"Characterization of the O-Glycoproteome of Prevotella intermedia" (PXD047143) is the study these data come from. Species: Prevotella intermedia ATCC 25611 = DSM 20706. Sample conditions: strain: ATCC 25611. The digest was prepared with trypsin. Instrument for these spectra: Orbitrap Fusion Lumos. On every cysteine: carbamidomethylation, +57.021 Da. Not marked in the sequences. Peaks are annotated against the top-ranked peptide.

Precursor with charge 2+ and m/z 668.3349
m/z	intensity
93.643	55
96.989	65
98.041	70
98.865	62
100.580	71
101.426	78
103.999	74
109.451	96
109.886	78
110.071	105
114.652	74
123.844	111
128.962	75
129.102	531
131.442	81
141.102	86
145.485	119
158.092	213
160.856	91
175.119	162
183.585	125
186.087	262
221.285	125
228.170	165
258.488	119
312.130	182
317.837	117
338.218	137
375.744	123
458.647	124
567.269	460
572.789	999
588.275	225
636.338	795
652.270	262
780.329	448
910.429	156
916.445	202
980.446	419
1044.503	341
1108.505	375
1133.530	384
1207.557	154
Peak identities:
175.119	y1
652.270	y6
780.329	y7
980.446	y9
1108.505	y10
228.170	b2
158.092	y1-NH3
588.275	y6-CH4SO
916.445	y9-CH4SO
1044.503	y10-CH4SO
338.218	b3-H2O
636.338	prec-CH4SO++
Shortlist:
1. KVQSLQGSDM(ox)AR: 99%
Modified residues: oxidation on M10
Molecular formula: C53H94N18O20S
Precursor mass error: -4.5 ppm
Observed mass: 1334.655 Da
Residues whose order the peaks leave open: K1-V2, S4-L5, G7-A11